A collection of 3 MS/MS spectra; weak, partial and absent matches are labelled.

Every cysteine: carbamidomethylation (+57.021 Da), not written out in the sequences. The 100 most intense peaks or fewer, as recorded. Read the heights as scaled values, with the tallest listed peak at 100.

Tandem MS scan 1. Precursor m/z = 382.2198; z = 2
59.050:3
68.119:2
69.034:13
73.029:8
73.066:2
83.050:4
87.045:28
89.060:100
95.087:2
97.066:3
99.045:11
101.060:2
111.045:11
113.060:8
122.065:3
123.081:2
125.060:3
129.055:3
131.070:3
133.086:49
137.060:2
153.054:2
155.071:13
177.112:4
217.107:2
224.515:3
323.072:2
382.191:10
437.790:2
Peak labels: none
Sequences that fit: no reliable match
Measured neutral mass: 762.425 Da

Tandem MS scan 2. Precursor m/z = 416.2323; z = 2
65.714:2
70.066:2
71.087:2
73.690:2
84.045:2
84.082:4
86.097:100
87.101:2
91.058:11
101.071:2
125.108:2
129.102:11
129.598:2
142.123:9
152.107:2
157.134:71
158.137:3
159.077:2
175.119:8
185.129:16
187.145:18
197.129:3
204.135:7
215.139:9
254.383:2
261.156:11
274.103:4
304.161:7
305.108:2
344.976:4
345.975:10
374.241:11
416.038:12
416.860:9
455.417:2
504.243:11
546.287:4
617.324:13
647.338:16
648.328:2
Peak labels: 84.082 imm(K-NH3) | 86.097 imm(L/I) | 87.101 imm(L/I) isotope | 129.102 y1-H2O | 157.134 a2 | 158.137 a2 isotope | 159.077 internal TG | 185.129 b2 | 187.145 internal LT-CO | 197.129 internal LT-H2O | 204.135 y2 | 215.139 internal LT | 261.156 y3 | 274.103 internal TGD | 374.241 y4 | 546.287 y6 | 647.338 y7
Sequences that fit:
1. ALTGDLGGK (85%)
Explained intensity: 71%
Measured neutral mass: 830.450 Da

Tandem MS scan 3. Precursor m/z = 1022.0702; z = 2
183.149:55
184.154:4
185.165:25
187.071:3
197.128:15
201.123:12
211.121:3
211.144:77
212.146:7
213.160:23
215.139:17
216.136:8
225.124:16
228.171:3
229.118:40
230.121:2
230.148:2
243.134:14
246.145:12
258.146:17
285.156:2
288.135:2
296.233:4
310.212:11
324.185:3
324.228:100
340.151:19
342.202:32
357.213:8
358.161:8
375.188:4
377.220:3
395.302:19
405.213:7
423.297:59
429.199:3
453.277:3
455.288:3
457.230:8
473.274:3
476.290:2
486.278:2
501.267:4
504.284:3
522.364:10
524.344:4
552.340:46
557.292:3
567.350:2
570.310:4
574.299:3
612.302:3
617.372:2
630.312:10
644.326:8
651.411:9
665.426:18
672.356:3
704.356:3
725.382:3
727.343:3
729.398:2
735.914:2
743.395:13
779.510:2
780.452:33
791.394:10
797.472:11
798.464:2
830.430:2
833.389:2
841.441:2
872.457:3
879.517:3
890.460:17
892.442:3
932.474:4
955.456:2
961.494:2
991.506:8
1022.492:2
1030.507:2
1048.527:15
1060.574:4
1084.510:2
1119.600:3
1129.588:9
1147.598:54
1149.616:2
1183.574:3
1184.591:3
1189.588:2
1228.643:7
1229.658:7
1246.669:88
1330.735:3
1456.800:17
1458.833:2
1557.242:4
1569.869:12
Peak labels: none
Sequences that fit: unassigned
Measured neutral mass: 2042.126 Da

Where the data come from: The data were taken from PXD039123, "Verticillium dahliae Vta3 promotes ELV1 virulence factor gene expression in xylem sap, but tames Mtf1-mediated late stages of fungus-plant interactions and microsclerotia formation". The sample comes from Verticillium dahliae JR2. Mycelium grown 5 days in potato dextrose medium; protein extraction, GFP-Trap agarose pull-down, chloroform-methanol extraction, trypsin digest with RapiGest, StageTip cleanup; nanoLC-MS/MS on Q Exactive HF (HCD), MaxQuant/Perseus label-free analysis. Enzyme used for proteolysis: trypsin. Data acquired on Q Exactive HF. The peak lists were processed by MaxQuant, which moves fragments of known charge to their 1+ m/z.